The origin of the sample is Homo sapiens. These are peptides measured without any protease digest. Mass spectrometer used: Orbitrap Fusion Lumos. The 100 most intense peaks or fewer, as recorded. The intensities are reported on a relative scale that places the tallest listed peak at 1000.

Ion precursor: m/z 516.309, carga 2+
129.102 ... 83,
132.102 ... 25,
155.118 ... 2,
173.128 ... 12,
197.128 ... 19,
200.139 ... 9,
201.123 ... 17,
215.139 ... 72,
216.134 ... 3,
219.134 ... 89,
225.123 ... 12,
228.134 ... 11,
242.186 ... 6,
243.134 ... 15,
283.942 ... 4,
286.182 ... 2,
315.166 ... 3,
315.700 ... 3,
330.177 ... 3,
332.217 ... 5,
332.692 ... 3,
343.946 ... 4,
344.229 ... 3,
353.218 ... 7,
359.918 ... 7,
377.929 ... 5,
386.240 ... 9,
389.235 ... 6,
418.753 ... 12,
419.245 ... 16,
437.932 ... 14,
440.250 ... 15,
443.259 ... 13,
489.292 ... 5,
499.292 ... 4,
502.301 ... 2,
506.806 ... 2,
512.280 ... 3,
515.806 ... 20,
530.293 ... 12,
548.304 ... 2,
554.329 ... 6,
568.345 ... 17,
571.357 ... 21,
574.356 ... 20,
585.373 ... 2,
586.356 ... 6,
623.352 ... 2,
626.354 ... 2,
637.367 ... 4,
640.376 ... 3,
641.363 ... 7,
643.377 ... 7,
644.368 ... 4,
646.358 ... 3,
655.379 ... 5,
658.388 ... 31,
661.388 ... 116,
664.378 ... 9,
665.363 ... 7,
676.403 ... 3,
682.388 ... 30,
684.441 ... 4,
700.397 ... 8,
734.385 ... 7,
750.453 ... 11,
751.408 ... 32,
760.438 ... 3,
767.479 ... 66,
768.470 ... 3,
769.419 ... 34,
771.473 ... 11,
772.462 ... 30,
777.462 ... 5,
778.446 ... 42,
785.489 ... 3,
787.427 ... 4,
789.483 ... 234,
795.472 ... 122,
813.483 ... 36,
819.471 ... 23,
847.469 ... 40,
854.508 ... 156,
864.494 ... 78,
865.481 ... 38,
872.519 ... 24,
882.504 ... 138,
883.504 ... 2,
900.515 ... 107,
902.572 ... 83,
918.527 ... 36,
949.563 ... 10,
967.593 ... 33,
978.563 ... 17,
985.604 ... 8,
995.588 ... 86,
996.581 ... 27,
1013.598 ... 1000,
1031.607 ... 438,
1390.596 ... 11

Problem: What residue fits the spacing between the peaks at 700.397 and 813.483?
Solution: The gap amounts to 113.086; the matching residue is leucine or isoleucine (L/I) at residue mass 113.084.

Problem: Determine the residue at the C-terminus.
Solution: Leucine or isoleucine, symbol L/I.

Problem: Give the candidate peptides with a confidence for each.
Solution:
  ELKSKNLSL (0.99)

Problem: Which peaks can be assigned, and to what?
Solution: p = 1031.607 | y7 = 789.483 | b8-H2O = 882.504 | b7-H2O = 795.472 | y6 = 661.388 | b8 = 900.515 | y2 = 219.134 | y8 = 902.572 | a2 = 215.139 | b7 = 813.483 | y7-NH3 = 772.462 | b6-H2O = 682.388 | y1 = 132.102 | a8 = 872.519 | y5 = 574.356 | b5-H2O = 568.345 | y2-H2O = 201.123 | b2 = 243.134 | b4-H2O = 440.250 | int(SKNL) = 443.259 | b2-H2O = 225.123 | y7-H2O = 771.473 | y7-H2O(2+) = 386.240 | b6 = 700.397 | y6-H2O = 643.377 | b3-H2O = 353.218 | b5 = 586.356 | y3 = 332.217 | y6-NH3 = 644.368 | a7 = 785.489 | int(KSK) = 344.229 | int(SKN) = 330.177 | int(NLS) = 315.166 | b8-H2O 13C = 883.504